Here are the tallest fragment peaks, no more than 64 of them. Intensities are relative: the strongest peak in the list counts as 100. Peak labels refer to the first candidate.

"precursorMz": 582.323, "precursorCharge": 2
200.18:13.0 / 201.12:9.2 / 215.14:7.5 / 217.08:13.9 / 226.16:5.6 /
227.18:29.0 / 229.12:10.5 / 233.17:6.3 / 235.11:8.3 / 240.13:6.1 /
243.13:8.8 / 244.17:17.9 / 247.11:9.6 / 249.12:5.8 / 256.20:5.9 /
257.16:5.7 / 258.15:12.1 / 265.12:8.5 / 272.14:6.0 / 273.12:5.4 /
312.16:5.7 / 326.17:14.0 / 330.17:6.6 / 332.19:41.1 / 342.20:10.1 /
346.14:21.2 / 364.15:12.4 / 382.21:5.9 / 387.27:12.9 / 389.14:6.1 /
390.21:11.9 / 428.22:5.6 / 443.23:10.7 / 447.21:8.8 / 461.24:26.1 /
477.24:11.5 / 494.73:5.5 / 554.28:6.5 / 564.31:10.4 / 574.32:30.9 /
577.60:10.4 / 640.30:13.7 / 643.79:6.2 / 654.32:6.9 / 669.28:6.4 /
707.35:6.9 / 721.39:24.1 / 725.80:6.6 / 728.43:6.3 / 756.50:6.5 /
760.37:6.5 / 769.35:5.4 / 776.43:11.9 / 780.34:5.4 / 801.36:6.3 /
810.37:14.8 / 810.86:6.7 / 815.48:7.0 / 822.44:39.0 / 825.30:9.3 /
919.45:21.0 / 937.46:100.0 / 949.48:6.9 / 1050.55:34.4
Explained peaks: y3 (332.19); y4 (461.24); y5 (574.32); y6 (721.39); y7 (822.44); y8 (937.46); y9 (1050.55); b2 (227.18); b3 (342.20); y2-H2O (257.16); y2-NH3 (258.15); y4-H2O (443.23); y8-H2O (919.45); internal-LD-CO (201.12); internal-LE-CO (215.14); internal-DT (217.08); internal-LD (229.12); internal-LE (243.13); internal-TF (249.12); internal-LDT-H2O (312.16); internal-LDT (330.17); internal-DTF-H2O (346.14); internal-DTF (364.15); internal-FLE (390.21); internal-LDTF (477.24)
Possible sequences: {"LLDTFLEGQK": "near certain, 99%"}
Modifications: none
Chemical formula: C53H86N12O17
Theoretical neutral mass: 1162.6234 Da
Explained intensity: 62%
Bond coverage: 7 of 9
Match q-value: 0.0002
From protein: Glutathione S-transferase 1-1 (LOC113514916, Q964D6)
Position in protein: 138-147
Protein's organism: Galleria mellonella
Neutral mass: 1162.631 Da

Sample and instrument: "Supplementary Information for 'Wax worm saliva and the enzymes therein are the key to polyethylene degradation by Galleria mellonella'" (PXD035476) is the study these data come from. Sample from Galleria mellonella. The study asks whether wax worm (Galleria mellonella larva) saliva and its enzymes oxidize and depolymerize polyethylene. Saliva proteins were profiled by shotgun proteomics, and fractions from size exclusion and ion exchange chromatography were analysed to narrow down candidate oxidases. Conditions of this sample: material: saliva; time: larva; medium: beeswax. The digestion used trypsin. Spectrometer: Q Exactive HF.